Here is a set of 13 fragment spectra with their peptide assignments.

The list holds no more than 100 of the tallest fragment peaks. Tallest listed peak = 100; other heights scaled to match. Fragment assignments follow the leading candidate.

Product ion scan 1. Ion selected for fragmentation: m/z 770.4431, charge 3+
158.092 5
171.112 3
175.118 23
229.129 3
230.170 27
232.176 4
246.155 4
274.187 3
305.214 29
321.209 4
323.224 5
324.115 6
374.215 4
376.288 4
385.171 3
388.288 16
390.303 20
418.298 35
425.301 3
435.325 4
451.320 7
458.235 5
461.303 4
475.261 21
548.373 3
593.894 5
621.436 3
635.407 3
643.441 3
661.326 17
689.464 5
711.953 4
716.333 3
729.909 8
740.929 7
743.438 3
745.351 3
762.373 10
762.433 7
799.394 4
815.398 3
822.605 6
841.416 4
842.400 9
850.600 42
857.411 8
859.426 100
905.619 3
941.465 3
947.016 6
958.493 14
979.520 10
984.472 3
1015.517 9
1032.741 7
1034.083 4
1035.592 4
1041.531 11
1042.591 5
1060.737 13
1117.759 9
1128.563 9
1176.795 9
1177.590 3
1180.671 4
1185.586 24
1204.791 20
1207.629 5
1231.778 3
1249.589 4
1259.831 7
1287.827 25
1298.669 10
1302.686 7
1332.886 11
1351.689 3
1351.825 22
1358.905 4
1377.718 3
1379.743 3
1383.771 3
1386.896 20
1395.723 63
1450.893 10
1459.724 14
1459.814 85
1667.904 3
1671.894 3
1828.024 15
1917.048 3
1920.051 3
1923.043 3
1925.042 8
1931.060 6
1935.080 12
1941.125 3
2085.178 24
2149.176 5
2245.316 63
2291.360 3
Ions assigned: 175.118 y1 +R, 246.155 y2 +A, 374.215 y3 +Q, 475.261 y4 +T, 661.326 y6 +GE, 762.373 y7 +T, 859.426 y8 +P, 958.493 y9 +V, 1249.589 y12 +GSM(ox), 1459.724 y14 +PL, 418.298 b1 +(tmtpro)-I, 850.600 b2 +K(tmtpro), 1060.737 b4 +PL, 1117.759 b5 +G, 1204.791 b6 +S, 1351.825 b7 +M(ox), 1450.893 b8 +V, 158.092 y1-NH3, 229.129 y2-NH3, 458.235 y4-NH3, 745.351 y7-NH3, 841.416 y8-H2O, 842.400 y8-NH3, 941.465 y9-NH3, 1041.531 y10-CH4SO, 1128.563 y11-CH4SO, 1185.586 y12-CH4SO, 1298.669 y13-CH4SO, 1395.723 y14-CH4SO, 1828.024 y15-CH4SO, 593.894 b6-H2O 2+, 1287.827 b7-CH4SO, 1386.896 b8-CH4SO, 390.303 a1, 822.605 a2, 1032.741 a4, 1176.795 a6, 385.171 PTGE internal, 305.214 cleaved tag
Leading candidate: (tmtpro)-IK(tmtpro)PLGSM(ox)VPTGETQAR
Assignment confidence: confident
Theoretical neutral mass: 2308.3070 Da; Precursor neutral mass: 2308.307 Da; Stretches of unproven order: P3-L4, G11-E12

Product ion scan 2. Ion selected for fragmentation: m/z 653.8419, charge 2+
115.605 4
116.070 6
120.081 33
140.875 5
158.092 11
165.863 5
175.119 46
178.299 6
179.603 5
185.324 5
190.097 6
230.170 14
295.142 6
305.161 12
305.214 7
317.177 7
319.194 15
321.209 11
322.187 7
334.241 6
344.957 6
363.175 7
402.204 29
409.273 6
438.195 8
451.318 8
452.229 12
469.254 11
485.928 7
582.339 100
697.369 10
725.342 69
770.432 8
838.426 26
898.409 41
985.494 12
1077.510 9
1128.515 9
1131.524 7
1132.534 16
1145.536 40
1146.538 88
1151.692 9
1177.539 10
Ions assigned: 175.119 y1 +R, 322.187 y2 +F, 469.254 y3 +F, 582.339 y4 +I, 697.369 y5 +D, 725.342 b3 +(tmtpro)-SW(diox)D, 838.426 b4 +I, 985.494 b5 +F, 158.092 y1-NH3, 305.161 y2-NH3, 452.229 y3-NH3, 898.409 y6-NH3, 295.142 FF internal, 120.081 immonium F, 305.214 cleaved tag
Leading candidate: (tmtpro)-SW(diox)DIFFR
Assignment confidence: fairly confident
Theoretical neutral mass: 1305.6678 Da; Precursor neutral mass: 1305.669 Da; Stretches of unproven order: S1-W2

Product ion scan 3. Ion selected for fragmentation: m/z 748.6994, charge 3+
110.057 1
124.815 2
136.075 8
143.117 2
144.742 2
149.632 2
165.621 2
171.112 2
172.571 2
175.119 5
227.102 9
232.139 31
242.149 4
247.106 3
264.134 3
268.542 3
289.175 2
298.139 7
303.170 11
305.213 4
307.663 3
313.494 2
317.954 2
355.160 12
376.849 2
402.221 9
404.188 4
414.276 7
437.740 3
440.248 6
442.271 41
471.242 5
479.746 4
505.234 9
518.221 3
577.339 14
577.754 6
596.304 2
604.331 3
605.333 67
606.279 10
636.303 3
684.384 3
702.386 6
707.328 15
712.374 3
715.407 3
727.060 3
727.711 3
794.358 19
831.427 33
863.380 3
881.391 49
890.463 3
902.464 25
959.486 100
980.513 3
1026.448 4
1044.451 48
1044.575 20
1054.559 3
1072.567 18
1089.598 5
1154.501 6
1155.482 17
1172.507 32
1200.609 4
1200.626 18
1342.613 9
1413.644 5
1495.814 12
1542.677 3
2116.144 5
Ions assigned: 175.119 y1 +R, 232.139 y2 +G, 404.188 y4 +GD, 505.234 y5 +T, 606.279 y6 +T, 707.328 y7 +T, 794.358 y8 +S, 881.391 y9 +S, 1044.451 y10 +Y, 1172.507 y11 +Q, 1342.613 y13 +GI, 1413.644 y14 +A, 442.271 b1 +(tmtpro)-H, 605.333 b2 +Y, 303.170 b2 2+, 702.386 b3 +P, 831.427 b4 +E, 902.464 b5 +A, 959.486 b6 +G, 1072.567 b7 +I, 1200.626 b8 +Q, 863.380 y9-H2O, 1026.448 y10-H2O, 1154.501 y11-H2O, 1155.482 y11-NH3, 577.754 y11-H2O 2+, 471.242 b6-H2O 2+, 1054.559 b7-H2O, 414.276 a1, 577.339 a2, 1044.575 a7, 143.117 GI-CO internal, 171.112 GI internal, 227.102 PE internal, 242.149 IQ internal, 298.139 PEA internal, 355.160 PEAG internal, 596.304 PEAGIQ internal, 136.075 immonium Y, 305.213 cleaved tag
Leading candidate: (tmtpro)-HYPEAGIQYSSTTTGDGR
Assignment confidence: confident
Theoretical neutral mass: 2243.0779 Da; Precursor neutral mass: 2243.076 Da; Stretches of unproven order: G15-D16

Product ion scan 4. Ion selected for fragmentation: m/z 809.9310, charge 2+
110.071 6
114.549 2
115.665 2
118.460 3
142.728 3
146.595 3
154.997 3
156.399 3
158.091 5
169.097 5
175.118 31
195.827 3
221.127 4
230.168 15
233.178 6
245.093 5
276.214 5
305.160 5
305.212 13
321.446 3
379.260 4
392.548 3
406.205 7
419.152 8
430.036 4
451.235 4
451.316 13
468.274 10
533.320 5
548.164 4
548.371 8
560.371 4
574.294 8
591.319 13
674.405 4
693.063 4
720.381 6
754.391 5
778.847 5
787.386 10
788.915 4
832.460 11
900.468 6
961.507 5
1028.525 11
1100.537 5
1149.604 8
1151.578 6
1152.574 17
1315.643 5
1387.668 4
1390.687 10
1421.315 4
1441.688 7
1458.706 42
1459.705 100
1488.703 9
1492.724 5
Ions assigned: 175.118 y1 +R, 591.319 y5, 832.460 y7 +IQ, 961.507 y8 +E, 1151.578 y9 +W(kyn), 468.274 b1 +(tmtpro)-Y, 787.386 b3 +W(kyn)E, 900.468 b4 +I, 1028.525 b5 +Q, 158.091 y1-NH3, 305.160 y2-NH3, 406.205 y3-NH3, 574.294 y5-NH3, 305.212 cleaved tag
Leading candidate: (tmtpro)-YW(kyn)EIQPATFR
Assignment confidence: fairly confident
Theoretical neutral mass: 1617.8476 Da; Precursor neutral mass: 1617.847 Da; Stretches of unproven order: P6-F9

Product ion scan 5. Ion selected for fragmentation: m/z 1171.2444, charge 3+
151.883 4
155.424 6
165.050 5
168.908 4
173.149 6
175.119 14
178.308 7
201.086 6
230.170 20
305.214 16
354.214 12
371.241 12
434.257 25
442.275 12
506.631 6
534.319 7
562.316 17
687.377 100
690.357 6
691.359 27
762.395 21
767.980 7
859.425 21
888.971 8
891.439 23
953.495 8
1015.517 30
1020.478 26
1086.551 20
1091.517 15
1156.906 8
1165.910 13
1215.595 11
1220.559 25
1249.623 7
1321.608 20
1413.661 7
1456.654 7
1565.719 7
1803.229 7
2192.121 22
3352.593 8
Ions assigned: 175.119 y1 +R, 371.241 y3 +PV, 442.275 y4 +A, 687.377 y7 +GTS, 859.425 y9 +GN(deam), 1015.517 y11 +GV, 1086.551 y12 +A, 1215.595 y13 +E, 888.971 y15 2+ +EK(tmtpro), 953.495 y16 2+ +E, 434.257 b1 +(tmtpro)-E, 562.316 b2 +Q, 691.359 b3 +E, 762.395 b4 +A, 891.439 b5 +E, 1020.478 b6 +E, 1091.517 b7 +A, 1220.559 b8 +E, 1321.608 b9 +T, 354.214 y3-NH3, 534.319 a2, 201.086 EA internal, 305.214 cleaved tag
Leading candidate: (tmtpro)-EQEAEEAETPSTEEK(tmtpro)EAGVGN(deam)GTSAPVR
Assignment confidence: confident
Theoretical neutral mass: 3510.7095 Da; Precursor neutral mass: 3510.711 Da; Stretches of unproven order: P10-T12, E14-K15, G18-V19, G20-N21, G22-S24, P26-V27

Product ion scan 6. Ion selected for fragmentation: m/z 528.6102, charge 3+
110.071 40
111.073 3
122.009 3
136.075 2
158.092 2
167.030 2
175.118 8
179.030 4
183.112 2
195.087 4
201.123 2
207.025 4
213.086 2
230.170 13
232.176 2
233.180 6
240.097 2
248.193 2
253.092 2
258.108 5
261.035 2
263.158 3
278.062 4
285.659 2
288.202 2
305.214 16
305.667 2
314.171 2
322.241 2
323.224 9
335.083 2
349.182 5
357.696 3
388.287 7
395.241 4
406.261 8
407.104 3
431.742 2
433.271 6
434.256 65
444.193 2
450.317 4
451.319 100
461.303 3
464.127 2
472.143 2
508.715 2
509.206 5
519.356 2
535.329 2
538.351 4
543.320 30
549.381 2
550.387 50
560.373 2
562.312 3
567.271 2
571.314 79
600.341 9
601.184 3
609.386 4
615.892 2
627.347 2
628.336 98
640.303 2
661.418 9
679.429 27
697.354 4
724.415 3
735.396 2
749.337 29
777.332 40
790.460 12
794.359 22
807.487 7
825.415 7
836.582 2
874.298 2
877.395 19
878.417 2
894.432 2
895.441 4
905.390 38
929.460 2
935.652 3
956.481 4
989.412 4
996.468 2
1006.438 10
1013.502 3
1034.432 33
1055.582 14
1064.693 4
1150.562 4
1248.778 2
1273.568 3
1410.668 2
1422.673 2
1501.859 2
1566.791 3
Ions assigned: 451.319 y1 +K[+304.2071], 550.387 y2 +V, 679.429 y3 +Q[+0.9840], 807.487 y4 +Q, 956.481 y5 +C[+45.9877], 1013.502 y6 +G, 1150.562 y7 +H, 434.256 b1 +[+304.2071]-E, 571.314 b2 +H, 628.336 b3 +G, 777.332 b4 +C[+45.9877], 905.390 b5 +Q, 1034.432 b6 +Q[+0.9840], 661.418 y3-H2O, 790.460 y4-NH3, 567.271 y7-NH3 2+, 305.667 b3-H2O 2+, 444.193 b5-H2O 2+, 508.715 b6-H2O 2+, 509.206 b6-NH3 2+, 406.261 a1, 543.320 a2, 600.341 a3, 749.337 a4, 877.395 a5, 1006.438 a6, 179.030 GC[+45.9877]-CO internal, 195.087 HG internal, 207.025 GC[+45.9877] internal, 258.108 QQ[+0.9840] internal, 278.062 C[+45.9877]Q internal, 335.083 GC[+45.9877]Q internal, 407.104 C[+45.9877]QQ[+0.9840] internal, 464.127 GC[+45.9877]QQ[+0.9840] internal, 472.143 HGC[+45.9877]Q internal, 110.071 immonium H, 305.214 cleaved tag, 111.073 immonium H 13C
Leading candidate: [+304.2071]-EHGC[+45.9877]QQ[+0.9840]VK[+304.2071]
Assignment confidence: fairly confident
Precursor neutral mass: 1582.809 Da

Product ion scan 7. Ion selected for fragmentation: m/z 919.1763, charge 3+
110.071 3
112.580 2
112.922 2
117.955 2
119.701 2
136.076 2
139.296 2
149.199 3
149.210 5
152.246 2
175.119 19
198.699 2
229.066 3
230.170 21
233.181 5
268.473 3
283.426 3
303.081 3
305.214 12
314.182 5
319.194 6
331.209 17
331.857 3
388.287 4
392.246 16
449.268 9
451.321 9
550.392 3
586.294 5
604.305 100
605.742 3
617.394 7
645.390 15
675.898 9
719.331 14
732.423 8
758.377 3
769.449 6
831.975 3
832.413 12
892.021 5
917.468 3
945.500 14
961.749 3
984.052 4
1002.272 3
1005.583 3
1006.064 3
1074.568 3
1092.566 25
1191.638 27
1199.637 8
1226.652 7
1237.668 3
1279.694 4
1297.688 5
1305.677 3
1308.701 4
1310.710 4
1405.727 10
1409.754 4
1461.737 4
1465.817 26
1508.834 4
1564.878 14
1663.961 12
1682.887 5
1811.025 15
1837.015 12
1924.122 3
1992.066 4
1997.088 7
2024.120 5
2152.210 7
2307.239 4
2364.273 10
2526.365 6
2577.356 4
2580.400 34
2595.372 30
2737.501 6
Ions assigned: 175.119 y1 +R, 331.209 y3 +GV, 604.305 y6 +GSE, 719.331 y7 +D, 832.413 y8 +I, 945.500 y9 +L, 1092.566 y10 +F, 1191.638 y11 +V, 1405.727 y13 +DV, 984.052 y15 2+ +EK(tmtpro), 2024.120 y16 +G, 2307.239 y19 +PVS, 2364.273 y20 +G, 392.246 b1 +(tmtpro)-S, 449.268 b2 +G, 645.390 b4 +PV, 732.423 b5 +S, 675.898 b8 2+ +GEK(tmtpro), 1465.817 b9 +D, 1564.878 b10 +V, 1663.961 b11 +V, 1811.025 b12 +F, 1924.122 b13 +L, 2152.210 b15 +ID, 314.182 y3-NH3, 586.294 y6-H2O, 1074.568 y10-H2O, 617.394 a4, 305.214 cleaved tag
Leading candidate: (tmtpro)-SGPVSGEK(tmtpro)DVVFLIDGSEGVR
Assignment confidence: confident
Theoretical neutral mass: 2754.5049 Da; Precursor neutral mass: 2754.507 Da; Stretches of unproven order: P3-V4, E7-K8, G16-E18, G19-V20

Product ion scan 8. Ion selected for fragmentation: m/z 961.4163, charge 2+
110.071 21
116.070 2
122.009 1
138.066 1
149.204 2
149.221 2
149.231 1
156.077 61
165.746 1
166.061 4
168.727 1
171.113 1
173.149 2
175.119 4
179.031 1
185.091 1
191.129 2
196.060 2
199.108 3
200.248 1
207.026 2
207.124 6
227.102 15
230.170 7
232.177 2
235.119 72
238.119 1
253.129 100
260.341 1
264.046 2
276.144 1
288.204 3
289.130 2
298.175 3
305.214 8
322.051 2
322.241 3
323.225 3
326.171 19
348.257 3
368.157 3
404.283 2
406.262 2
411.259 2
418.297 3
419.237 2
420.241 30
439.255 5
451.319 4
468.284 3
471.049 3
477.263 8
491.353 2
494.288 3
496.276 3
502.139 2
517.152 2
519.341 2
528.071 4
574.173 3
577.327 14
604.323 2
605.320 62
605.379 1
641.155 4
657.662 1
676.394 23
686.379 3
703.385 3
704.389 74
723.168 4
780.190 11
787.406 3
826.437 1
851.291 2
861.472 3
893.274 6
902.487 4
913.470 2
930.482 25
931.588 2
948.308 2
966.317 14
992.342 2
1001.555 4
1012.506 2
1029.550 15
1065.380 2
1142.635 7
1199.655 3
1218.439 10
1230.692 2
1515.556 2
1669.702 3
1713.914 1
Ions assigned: 156.077 y1 +H, 253.129 y2 +P, 368.157 y3 +D, 517.152 y4 +C[+45.9877], 574.173 y5 +G, 723.168 y6 +C[+45.9877], 780.190 y7 +G, 893.274 y8 +L, 992.342 y9 +V, 1218.439 y11 +PE, 420.241 b1 +[+304.2071]-D, 477.263 b2 +G, 605.320 b3 +Q, 704.389 b4 +V, 930.482 b6 +PE, 1029.550 b7 +V, 1142.635 b8 +L, 1199.655 b9 +G, 1669.702 b13, 138.066 y1-H2O, 235.119 y2-H2O, 686.379 b4-H2O, 577.327 a3, 676.394 a4, 902.487 a6, 1001.555 a7, 171.113 LG internal, 179.031 GC[+45.9877]-CO internal, 199.108 PE-CO internal, 207.026 GC[+45.9877] internal, 227.102 PE internal, 264.046 GC[+45.9877]G internal, 322.051 GC[+45.9877]D internal, 326.171 VPE internal, 439.255 PEVL internal, 471.049 C[+45.9877]GC[+45.9877]D internal, 496.276 PEVLG internal, 110.071 immonium H, 305.214 cleaved tag
Leading candidate: [+304.2071]-DGQVPEVLGC[+45.9877]GC[+45.9877]DPH
Assignment confidence: fairly confident
Precursor neutral mass: 1920.818 Da

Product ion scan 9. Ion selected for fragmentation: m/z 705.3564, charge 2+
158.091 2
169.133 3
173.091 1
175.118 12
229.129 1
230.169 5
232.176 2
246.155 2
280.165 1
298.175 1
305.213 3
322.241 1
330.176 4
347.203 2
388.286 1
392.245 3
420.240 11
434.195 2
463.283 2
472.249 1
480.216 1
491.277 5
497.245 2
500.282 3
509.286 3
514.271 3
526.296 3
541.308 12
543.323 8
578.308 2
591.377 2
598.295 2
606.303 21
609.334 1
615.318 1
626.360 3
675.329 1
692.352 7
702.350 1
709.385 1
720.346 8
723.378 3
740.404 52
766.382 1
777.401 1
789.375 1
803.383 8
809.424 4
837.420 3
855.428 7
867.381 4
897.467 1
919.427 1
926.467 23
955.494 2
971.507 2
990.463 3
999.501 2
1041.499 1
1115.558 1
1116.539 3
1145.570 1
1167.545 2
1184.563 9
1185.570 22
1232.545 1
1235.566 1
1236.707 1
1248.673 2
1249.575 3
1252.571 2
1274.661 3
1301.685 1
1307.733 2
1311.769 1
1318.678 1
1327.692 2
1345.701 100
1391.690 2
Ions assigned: 175.118 y1 +R, 246.155 y2 +A, 347.203 y3 +T, 543.323 y5 +PV, 919.427 y8 +N(deam)NM(ox), 990.463 y9 +A, 420.240 b1 +(tmtpro)-D, 491.277 b2 +A, 606.303 b3 +N(deam), 720.346 b4 +N, 867.381 b5 +M(ox), 158.091 y1-NH3, 229.129 y2-NH3, 330.176 y3-NH3, 526.296 y5-NH3, 626.360 y6-CH4SO, 740.404 y7-CH4SO, 855.428 y8-CH4SO, 926.467 y9-CH4SO, 803.383 b5-CH4SO, 999.501 b7-CH4SO, 392.245 a1, 463.283 a2, 578.308 a3, 692.352 a4, 280.165 PVT-H2O internal, 298.175 PVT internal, 305.213 cleaved tag
Leading candidate: (tmtpro)-DAN(deam)NM(ox)PVTAR
Assignment confidence: confident
Theoretical neutral mass: 1408.6941 Da; Precursor neutral mass: 1408.698 Da; Stretches of unproven order: P6-V7

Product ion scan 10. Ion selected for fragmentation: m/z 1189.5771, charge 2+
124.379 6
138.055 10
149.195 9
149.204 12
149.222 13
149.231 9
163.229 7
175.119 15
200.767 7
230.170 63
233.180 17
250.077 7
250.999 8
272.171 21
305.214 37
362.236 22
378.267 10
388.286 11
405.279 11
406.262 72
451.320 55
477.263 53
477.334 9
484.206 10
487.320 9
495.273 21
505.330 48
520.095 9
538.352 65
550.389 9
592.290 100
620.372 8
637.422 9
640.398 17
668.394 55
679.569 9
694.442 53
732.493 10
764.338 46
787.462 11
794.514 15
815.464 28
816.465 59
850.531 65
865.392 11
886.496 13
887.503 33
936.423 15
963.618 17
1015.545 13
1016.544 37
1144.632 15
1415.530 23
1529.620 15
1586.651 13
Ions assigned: 451.320 y1 +K[+304.2071], 538.352 y2 +S, 637.422 y3 +V, 694.442 y4 +G, 850.531 y6 +GV, 963.618 y7 +I, 362.236 b1 +[+304.2071]-G, 477.263 b2 +D, 592.290 b3 +N[+0.9840], 764.338 b5 +GD, 865.392 b6 +T, 936.423 b7 +A, 1415.530 b11, 305.214 cleaved tag
Leading candidate: [+304.2071]-GDN[+0.9840]GDTAC[+45.9877]SNEIGVGVSK[+304.2071]
Assignment confidence: fairly confident
Precursor neutral mass: 2377.140 Da

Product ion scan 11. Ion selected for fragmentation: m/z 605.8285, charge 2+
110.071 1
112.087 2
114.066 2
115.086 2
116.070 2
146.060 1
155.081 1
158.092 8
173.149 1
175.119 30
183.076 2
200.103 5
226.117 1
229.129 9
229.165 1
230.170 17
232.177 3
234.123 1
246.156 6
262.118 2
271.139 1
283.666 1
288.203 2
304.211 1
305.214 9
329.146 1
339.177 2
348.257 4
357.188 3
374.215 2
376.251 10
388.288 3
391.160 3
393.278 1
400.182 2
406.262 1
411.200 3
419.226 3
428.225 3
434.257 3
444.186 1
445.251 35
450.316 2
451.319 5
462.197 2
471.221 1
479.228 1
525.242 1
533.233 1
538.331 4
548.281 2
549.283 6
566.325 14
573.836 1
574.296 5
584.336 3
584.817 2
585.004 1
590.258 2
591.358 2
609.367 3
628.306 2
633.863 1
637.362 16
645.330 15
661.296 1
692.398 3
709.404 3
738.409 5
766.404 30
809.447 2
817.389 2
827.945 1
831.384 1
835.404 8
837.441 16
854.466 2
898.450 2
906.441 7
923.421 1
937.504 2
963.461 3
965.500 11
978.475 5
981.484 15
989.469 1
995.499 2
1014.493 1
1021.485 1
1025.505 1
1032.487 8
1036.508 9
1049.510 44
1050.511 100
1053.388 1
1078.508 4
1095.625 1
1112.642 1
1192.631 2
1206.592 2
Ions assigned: 175.119 y1 +R, 246.156 y2 +A, 374.215 y3 +Q, 445.251 y4 +A, 574.296 y5 +E, 645.330 y6 +A, 835.404 y7 +W(kyn), 376.251 b1 +(tmtpro)-A, 566.325 b2 +W(kyn), 637.362 b3 +A, 766.404 b4 +E, 837.441 b5 +A, 965.500 b6 +Q, 158.092 y1-NH3, 229.129 y2-NH3, 357.188 y3-NH3, 428.225 y4-NH3, 628.306 y6-NH3, 817.389 y7-H2O, 348.257 a1, 538.331 a2, 609.367 a3, 738.409 a4, 809.447 a5, 937.504 a6, 200.103 AQ internal, 234.123 W(kyn)A-CO internal, 262.118 W(kyn)A internal, 271.139 AQA internal, 329.146 EAQ internal, 391.160 W(kyn)AE internal, 400.182 AEAQ internal, 462.197 W(kyn)AEA internal, 112.087 immonium R-NH3, 305.214 cleaved tag
Leading candidate: (tmtpro)-AW(kyn)AEAQAR
Assignment confidence: fairly confident
Theoretical neutral mass: 1209.6427 Da; Precursor neutral mass: 1209.642 Da; Stretches of unproven order: none

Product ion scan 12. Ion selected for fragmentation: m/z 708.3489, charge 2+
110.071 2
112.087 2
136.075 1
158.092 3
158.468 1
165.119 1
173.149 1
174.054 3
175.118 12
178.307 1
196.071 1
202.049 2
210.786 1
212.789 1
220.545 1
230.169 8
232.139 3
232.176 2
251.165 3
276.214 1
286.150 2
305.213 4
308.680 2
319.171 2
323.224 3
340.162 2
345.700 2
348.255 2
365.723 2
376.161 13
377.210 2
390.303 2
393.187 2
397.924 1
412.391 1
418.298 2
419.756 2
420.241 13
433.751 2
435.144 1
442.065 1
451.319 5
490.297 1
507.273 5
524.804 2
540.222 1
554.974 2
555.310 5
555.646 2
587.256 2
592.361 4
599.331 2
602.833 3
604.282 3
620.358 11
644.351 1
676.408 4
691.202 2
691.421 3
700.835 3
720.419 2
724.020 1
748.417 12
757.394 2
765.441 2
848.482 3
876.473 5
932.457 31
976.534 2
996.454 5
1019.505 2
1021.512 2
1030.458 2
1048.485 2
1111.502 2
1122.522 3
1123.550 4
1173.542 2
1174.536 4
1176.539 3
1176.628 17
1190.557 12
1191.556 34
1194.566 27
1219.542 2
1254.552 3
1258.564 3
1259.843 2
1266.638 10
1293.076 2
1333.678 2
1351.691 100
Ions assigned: 175.118 y1 +R, 393.187 y2 +W(diox), 540.222 y3 +M(ox), 996.454 y7, 420.241 b1 +(tmtpro)-D, 507.273 b2 +S, 620.358 b3 +L, 748.417 b4 +Q, 876.473 b5 +Q, 158.092 y1-NH3, 376.161 y2-NH3, 604.282 y4-CH4SO, 932.457 y7-CH4SO, 592.361 a3, 720.419 a4, 848.482 a5, 112.087 immonium R-NH3, 305.213 cleaved tag
Leading candidate: (tmtpro)-DSLQQM(ox)W(diox)R
Assignment confidence: fairly confident
Theoretical neutral mass: 1414.6836 Da; Precursor neutral mass: 1414.683 Da; Stretches of unproven order: none

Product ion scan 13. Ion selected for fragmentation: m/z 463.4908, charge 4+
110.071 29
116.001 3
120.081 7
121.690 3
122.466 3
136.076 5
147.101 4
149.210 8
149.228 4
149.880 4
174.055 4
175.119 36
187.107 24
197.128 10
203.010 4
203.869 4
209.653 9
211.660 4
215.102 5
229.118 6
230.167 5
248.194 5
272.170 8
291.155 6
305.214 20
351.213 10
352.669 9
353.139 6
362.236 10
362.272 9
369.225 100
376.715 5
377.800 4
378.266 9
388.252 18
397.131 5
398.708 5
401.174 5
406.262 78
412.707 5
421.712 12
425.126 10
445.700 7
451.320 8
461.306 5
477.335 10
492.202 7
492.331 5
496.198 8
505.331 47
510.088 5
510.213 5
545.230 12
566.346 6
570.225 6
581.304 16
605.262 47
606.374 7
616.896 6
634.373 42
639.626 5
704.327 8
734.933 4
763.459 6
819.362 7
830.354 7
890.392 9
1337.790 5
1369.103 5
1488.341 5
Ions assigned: 175.119 y1 +R, 272.170 y2 +P, 369.225 y3 +P, 605.262 y5 +PD(al), 704.327 y6 +V, 352.669 y6 2+, 819.362 y7 +D, 890.392 y8 +A, 445.700 y8 2+, 406.262 b1 +(tmtpro)-T, 505.331 b2 +V, 634.373 b3 +E, 351.213 y3-H2O, 401.174 y7-H2O 2+, 378.266 a1, 477.335 a2, 606.374 a3, 187.107 DV-CO internal, 197.128 VP internal, 215.102 DV internal, 229.118 VE internal, 305.214 cleaved tag
Leading candidate: (tmtpro)-TVELDVADVPDPPR with an aluminium ion in place of three protons (+23.958 Da) (unlocalised)
Assignment confidence: fairly confident
Precursor neutral mass: 1849.934 Da

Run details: Origin (species): Mus musculus. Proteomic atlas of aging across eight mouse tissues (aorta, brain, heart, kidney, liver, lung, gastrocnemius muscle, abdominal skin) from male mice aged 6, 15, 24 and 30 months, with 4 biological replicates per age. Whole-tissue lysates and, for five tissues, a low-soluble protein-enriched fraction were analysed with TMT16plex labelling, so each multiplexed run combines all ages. The peptides come from proteins digested with trypsin. Spectrometer: Orbitrap Fusion Lumos.